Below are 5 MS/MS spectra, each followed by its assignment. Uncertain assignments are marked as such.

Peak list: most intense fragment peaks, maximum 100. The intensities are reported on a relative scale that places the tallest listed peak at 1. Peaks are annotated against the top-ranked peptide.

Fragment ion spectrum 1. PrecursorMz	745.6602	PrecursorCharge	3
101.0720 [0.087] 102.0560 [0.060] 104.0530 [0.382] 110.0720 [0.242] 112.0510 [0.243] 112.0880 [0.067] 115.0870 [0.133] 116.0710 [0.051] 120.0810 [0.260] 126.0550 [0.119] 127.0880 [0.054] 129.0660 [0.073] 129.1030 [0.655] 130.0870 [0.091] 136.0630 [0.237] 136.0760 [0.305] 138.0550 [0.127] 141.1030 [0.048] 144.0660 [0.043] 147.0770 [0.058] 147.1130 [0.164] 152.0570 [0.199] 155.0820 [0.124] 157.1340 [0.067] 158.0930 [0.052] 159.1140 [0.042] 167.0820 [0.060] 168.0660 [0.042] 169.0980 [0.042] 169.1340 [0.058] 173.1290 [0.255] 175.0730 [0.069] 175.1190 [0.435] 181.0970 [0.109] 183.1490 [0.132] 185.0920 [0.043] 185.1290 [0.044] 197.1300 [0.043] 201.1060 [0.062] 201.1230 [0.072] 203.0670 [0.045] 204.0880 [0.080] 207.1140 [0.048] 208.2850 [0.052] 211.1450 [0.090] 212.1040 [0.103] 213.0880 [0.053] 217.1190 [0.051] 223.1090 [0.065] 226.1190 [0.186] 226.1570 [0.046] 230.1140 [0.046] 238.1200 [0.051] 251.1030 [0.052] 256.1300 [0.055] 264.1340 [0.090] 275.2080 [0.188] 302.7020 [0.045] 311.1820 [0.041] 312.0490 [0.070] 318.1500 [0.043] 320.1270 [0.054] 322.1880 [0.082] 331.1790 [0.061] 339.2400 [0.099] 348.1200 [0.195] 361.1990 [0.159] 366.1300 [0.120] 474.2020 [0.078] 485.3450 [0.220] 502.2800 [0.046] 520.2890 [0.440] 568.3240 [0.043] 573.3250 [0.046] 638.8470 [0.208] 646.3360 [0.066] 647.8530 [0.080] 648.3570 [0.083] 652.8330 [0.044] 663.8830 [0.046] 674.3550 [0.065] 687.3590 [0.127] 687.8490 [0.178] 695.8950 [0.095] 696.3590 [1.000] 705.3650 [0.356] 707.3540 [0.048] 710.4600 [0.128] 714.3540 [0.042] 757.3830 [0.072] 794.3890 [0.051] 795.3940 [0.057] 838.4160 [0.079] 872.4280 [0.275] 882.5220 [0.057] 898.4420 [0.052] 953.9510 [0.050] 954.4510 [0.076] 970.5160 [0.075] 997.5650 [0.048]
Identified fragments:
m/z 147.1130: y1
m/z 275.2080: y2
m/z 485.3450: y4
m/z 710.4600: y6
m/z 997.5650: y9
m/z 129.1030: y1-H2O
m/z 130.0870: y1-NH3
m/z 953.9510: y18-H3PO4^2
m/z 201.1060: a2
m/z 101.0720: imm. Q
m/z 104.0530: imm. M
m/z 110.0720: imm. H
m/z 120.0810: imm. F
m/z 954.4510: y18-H3PO4^2+i
First choice: MPGGFDDS(ph)PDHDTAPQPIKK isolated at M+2 - 85%; else MPGGFDDSPDHDT(ph)APQPIKK isolated at M+2 - 5%
Share of listed intensity explained: 22%

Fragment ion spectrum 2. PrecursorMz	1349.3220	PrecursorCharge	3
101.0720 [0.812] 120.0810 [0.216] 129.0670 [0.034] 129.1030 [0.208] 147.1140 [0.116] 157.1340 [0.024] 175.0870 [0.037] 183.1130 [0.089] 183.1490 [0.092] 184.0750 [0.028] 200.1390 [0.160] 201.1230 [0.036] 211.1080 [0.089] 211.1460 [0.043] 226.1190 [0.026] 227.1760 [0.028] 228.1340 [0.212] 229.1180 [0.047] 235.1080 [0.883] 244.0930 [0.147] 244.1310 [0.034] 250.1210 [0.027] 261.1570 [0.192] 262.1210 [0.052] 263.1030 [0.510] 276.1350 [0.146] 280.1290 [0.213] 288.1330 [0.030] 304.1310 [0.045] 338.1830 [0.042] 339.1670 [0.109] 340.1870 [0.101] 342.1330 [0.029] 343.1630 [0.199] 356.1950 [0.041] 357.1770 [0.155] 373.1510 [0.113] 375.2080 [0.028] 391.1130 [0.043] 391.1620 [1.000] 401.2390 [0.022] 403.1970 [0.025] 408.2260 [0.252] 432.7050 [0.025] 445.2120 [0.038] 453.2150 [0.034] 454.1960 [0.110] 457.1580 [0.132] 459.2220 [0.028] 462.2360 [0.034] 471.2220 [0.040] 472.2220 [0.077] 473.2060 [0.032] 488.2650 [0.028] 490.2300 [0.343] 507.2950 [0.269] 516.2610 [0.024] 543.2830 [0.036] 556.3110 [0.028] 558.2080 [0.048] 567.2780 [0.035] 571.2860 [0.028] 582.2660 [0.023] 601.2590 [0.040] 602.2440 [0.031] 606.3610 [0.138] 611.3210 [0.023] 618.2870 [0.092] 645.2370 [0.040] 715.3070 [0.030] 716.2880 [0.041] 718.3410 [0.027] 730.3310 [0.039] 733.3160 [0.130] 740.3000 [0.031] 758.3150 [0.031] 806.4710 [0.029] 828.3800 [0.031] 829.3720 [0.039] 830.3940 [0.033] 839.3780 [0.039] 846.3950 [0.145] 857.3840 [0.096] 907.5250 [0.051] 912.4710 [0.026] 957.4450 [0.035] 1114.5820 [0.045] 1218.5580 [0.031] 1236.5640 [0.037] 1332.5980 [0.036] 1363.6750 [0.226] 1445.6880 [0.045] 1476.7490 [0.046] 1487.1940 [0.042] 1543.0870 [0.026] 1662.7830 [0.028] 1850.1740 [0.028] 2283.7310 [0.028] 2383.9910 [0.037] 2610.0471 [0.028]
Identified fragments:
m/z 147.1140: y1
m/z 261.1570: y2
m/z 408.2260: y3
m/z 507.2950: y4
m/z 606.3610: y5
m/z 806.4710: y7
m/z 907.5250: y8
m/z 1363.6750: y12
m/z 1476.7490: y13
m/z 263.1030: b2
m/z 391.1620: b3
m/z 490.2300: b4
m/z 618.2870: b5
m/z 733.3160: b6
m/z 846.3950: b7
m/z 129.1030: y1-H2O
m/z 244.1310: y2-NH3
m/z 373.1510: b3-H2O
m/z 472.2220: b4-H2O
m/z 473.2060: b4-NH3
m/z 601.2590: b5-NH3
m/z 715.3070: b6-H2O
m/z 716.2880: b6-NH3
m/z 828.3800: b7-H2O
m/z 829.3720: b7-NH3
m/z 235.1080: a2
m/z 462.2360: a4
m/z 183.1130: SL-H2O internal
m/z 183.1490: PI-CO internal
m/z 200.1390: QV-CO internal
m/z 201.1230: SL internal
m/z 211.1460: PI internal
m/z 227.1760: II internal
m/z 228.1340: QV internal
m/z 229.1180: DI internal
m/z 244.0930: QD internal
m/z 262.1210: FN internal
m/z 276.1350: FQ internal
m/z 288.1330: TW internal
m/z 340.1870: PIE internal
m/z 343.1630: VQD internal
m/z 356.1950: QVQ internal
m/z 357.1770: QDI internal
m/z 401.2390: TSLV internal
m/z 457.1580: PDED internal
m/z 471.2220: QVQD internal
m/z 558.2080: PDEDT internal
m/z 645.2370: PDEDTS internal
m/z 101.0720: imm. Q
m/z 120.0810: imm. F
First choice: DFQVQDIINYPIEFTWEKDADIPDEDTSLVVFNK isolated at M+2 - 75%; else DFQVQDIIN(deam)YPIEFTWEKDADIPDEDTSLVVFNK isolated at M+1 - 15%

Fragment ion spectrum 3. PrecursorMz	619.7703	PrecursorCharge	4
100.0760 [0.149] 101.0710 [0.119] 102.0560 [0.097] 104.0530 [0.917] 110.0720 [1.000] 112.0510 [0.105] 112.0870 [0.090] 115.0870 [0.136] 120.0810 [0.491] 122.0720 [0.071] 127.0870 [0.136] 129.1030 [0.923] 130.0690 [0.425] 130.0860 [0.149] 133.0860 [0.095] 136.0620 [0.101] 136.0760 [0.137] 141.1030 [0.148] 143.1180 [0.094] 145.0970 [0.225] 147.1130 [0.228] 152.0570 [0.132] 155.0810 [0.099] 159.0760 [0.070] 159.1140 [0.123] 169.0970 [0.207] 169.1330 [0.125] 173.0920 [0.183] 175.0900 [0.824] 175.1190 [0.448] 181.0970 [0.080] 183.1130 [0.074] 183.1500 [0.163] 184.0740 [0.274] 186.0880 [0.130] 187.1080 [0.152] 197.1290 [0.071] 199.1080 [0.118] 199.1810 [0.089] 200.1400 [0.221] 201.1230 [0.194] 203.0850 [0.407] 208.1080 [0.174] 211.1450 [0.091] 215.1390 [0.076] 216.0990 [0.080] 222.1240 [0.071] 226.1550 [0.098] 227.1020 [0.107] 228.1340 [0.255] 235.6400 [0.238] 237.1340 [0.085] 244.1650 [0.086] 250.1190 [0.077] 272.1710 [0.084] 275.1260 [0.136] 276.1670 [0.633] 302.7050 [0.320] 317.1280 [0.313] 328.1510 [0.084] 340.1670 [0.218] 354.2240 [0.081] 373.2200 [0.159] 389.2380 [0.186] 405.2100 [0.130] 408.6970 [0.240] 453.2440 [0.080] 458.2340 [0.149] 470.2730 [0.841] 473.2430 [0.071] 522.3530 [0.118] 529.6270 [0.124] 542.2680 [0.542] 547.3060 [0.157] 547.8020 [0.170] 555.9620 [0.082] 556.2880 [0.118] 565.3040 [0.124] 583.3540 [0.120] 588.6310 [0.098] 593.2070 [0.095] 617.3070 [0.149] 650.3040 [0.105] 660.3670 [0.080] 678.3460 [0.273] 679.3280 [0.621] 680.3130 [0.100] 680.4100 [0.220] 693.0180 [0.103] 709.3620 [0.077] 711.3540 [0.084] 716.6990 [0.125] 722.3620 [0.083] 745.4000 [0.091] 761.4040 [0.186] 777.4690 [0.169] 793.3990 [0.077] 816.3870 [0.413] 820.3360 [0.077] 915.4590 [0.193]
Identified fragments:
m/z 175.1190: y1
m/z 276.1670: y2
m/z 405.2100: y3
m/z 542.2680: y4
m/z 679.3280: y5
m/z 340.1670: y5^2
m/z 816.3870: y6
m/z 408.6970: y6^2
m/z 915.4590: y7
m/z 458.2340: y7^2
m/z 678.3460: y11^2
m/z 203.0850: b2
m/z 317.1280: b3
m/z 556.2880: y9-H2O^2
m/z 175.0900: a2
m/z 328.1510: PET internal
m/z 102.0560: imm. E
m/z 104.0530: imm. M
m/z 110.0720: imm. H
m/z 112.0870: imm. R-NH3
First choice: MANIGRS(ph)ET(ph)PETIVHHHETR isolated at M+1 - 95%
Share of listed intensity explained: 38%

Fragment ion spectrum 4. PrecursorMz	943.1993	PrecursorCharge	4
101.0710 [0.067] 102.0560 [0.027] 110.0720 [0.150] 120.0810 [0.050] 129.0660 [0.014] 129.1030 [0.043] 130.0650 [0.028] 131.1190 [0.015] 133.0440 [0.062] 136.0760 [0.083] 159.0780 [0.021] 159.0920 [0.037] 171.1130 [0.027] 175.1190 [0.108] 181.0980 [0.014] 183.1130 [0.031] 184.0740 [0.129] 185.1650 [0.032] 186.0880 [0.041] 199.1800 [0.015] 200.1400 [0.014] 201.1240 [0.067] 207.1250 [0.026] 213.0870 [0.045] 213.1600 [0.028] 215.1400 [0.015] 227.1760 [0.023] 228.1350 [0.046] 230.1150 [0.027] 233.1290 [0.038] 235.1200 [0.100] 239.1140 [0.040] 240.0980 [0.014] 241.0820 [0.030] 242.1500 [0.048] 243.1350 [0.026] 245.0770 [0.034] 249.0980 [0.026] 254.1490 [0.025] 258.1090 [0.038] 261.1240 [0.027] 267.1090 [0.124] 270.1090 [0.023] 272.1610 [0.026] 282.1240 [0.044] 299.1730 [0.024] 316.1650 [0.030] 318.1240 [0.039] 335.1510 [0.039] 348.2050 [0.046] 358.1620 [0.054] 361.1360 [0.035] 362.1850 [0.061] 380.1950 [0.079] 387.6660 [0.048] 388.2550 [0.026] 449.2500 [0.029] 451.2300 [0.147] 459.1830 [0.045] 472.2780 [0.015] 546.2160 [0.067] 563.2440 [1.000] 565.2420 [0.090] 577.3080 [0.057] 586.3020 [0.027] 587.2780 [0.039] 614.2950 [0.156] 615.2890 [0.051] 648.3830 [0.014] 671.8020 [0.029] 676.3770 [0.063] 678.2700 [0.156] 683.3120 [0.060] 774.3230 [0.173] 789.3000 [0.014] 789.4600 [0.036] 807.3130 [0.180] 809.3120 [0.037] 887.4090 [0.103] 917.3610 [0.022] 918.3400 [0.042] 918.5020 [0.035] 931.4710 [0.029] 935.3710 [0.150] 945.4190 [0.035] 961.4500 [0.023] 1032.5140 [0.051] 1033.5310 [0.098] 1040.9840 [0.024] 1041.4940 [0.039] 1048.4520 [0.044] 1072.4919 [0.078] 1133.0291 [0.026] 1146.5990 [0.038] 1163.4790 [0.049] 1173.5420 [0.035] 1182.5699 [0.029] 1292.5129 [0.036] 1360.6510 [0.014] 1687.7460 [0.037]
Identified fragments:
m/z 175.1190: y1
m/z 335.1510: y2
m/z 563.2440: y4
m/z 282.1240: y4^2
m/z 678.2700: y5
m/z 807.3130: y6
m/z 935.3710: y7
m/z 1048.4520: y8
m/z 1163.4790: y9
m/z 1292.5129: y10
m/z 1040.9840: y17^2
m/z 267.1090: b2
m/z 380.1950: b3
m/z 451.2300: b4
m/z 614.2950: b5
m/z 774.3230: b6
m/z 387.6660: b6^2
m/z 887.4090: b7
m/z 1072.4919: b9
m/z 1173.5420: b10
m/z 587.2780: b10^2
m/z 961.4500: b18^2
m/z 1360.6510: b25^2
m/z 318.1240: y2-NH3
m/z 546.2160: y4-NH3
m/z 789.3000: y6-H2O
m/z 917.3610: y7-H2O
m/z 918.3400: y7-NH3
m/z 459.1830: y7-H2O^2
m/z 249.0980: b2-H2O
m/z 362.1850: b3-H2O
m/z 239.1140: a2
m/z 586.3020: a5
m/z 159.0780: TG internal
m/z 171.1130: LG internal
m/z 185.1650: VL-CO internal
m/z 186.0880: GQ internal
m/z 200.1400: QV-CO internal
m/z 207.1250: PH-CO internal
m/z 213.0870: DP internal
m/z 213.1600: VL internal
m/z 215.1400: LT internal
m/z 228.1350: QV internal
m/z 230.1150: QT internal
m/z 235.1200: PH internal
m/z 240.0980: QE-H2O internal
m/z 242.1500: LQ internal
m/z 243.1350: EL internal
m/z 245.0770: ED internal
m/z 258.1090: QE internal
m/z 299.1730: LGQ internal
m/z 348.2050: IPH internal
m/z 358.1620: LED internal
m/z 361.1360: TGSD internal
m/z 449.2500: PHLT internal
m/z 577.3080: PHLTQ internal
m/z 676.3770: PHLTQV internal
m/z 101.0710: imm. Q
m/z 102.0560: imm. E
m/z 110.0720: imm. H
m/z 133.0440: imm. C(cam)
m/z 136.0760: imm. Y
m/z 1041.4940: y17^2+i
First choice: HELAYC(cam)LGQTGSDAAIPHLTQVLEDLQEDPMC(cam)R isolated at M+2 - 80%; else HELAYC(cam)LGQTGSDAAIPHLTQ(deam)VLEDLQEDPMC(cam)R isolated at M+1 - 15%

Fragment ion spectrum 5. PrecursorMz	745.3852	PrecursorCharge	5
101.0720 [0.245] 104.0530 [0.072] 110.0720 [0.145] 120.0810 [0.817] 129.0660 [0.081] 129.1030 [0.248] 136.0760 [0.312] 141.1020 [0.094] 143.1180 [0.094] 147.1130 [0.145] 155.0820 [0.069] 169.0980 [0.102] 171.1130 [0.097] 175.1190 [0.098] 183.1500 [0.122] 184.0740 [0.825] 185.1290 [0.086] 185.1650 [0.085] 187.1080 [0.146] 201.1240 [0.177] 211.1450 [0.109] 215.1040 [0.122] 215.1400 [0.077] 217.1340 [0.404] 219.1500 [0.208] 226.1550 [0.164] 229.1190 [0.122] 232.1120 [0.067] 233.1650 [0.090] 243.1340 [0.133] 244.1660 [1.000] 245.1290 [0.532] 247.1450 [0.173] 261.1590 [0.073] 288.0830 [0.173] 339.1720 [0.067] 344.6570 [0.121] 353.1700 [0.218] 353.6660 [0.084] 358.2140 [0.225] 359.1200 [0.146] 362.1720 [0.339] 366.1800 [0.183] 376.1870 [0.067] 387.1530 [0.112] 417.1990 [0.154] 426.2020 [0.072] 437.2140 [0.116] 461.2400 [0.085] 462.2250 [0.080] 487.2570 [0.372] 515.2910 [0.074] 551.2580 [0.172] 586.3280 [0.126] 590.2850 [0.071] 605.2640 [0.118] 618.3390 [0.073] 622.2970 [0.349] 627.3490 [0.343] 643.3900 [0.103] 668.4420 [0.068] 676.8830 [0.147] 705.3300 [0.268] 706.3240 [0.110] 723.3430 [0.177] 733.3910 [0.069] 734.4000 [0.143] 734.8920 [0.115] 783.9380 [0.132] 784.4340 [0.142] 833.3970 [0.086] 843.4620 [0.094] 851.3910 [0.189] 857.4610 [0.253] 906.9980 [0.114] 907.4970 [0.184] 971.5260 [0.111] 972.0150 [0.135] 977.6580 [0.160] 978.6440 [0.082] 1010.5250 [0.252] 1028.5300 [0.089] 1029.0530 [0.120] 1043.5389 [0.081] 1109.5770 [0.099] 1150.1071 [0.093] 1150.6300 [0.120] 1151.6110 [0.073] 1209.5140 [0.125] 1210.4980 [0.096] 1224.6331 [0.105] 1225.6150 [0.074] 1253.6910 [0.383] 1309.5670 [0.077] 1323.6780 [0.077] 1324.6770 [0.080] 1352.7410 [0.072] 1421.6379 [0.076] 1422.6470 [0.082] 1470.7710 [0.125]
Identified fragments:
m/z 147.1130: y1
m/z 244.1660: y2
m/z 515.2910: y4
m/z 643.3900: y5
m/z 843.4620: y7
m/z 1043.5389: y9
m/z 1253.6910: y11
m/z 627.3490: y11^2
m/z 1352.7410: y12
m/z 676.8830: y12^2
m/z 734.4000: y13^2
m/z 783.9380: y14^2
m/z 857.4610: y15^2
m/z 906.9980: y16^2
m/z 971.5260: y17^2
m/z 1150.1071: y20^2
m/z 229.1190: b2
m/z 366.1800: b3
m/z 437.2140: b4
m/z 551.2580: b5
m/z 622.2970: b6
m/z 723.3430: b7
m/z 362.1720: b7^2
m/z 851.3910: b8
m/z 426.2020: b8^2
m/z 1209.5140: b12
m/z 605.2640: b12^2
m/z 1421.6379: b14
m/z 833.3970: b16^2
m/z 129.1030: y1-H2O
m/z 226.1550: y2-H2O
m/z 618.3390: y11-H2O^2
m/z 705.3300: b7-H2O
m/z 706.3240: b7-NH3
m/z 353.1700: b7-H2O^2
m/z 353.6660: b7-NH3^2
m/z 417.1990: b8-H2O^2
m/z 1225.6150: b23-NH3^2
m/z 201.1240: a2
m/z 129.0660: AG internal
m/z 183.1500: LP-CO internal
m/z 185.1290: LA internal
m/z 187.1080: DV-CO internal
m/z 211.1450: LP internal
m/z 215.1040: DV internal
m/z 215.1400: IE-CO internal
m/z 217.1340: PF-CO internal
m/z 219.1500: VF-CO internal
m/z 233.1650: FI-CO internal
m/z 243.1340: IE internal
m/z 245.1290: PF internal
m/z 247.1450: VF internal
m/z 261.1590: FI internal
m/z 288.0830: GDD internal
m/z 358.2140: LPF internal
m/z 359.1200: AGDD internal
m/z 376.1870: EVF internal
m/z 387.1530: GDDV internal
m/z 461.2400: VFVD internal
m/z 487.2570: PFIE internal
m/z 586.3280: PFIEV internal
m/z 733.3910: PFIEVF internal
m/z 101.0720: imm. Q
m/z 110.0720: imm. H
m/z 120.0810: imm. F
m/z 784.4340: y14^2+i
m/z 907.4970: y16^2+i
m/z 1422.6470: b14+i
First choice: DLHANATQAGDDVLPFIEVFVDVPLAEAEKRDPK isolated at M+3 - 95%
Share of listed intensity explained: 75%

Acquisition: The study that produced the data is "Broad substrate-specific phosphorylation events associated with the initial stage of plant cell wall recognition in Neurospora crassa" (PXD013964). Biological source: Neurospora crassa. Peptides were generated by digestion with trypsin. Instrument for these spectra: Q Exactive.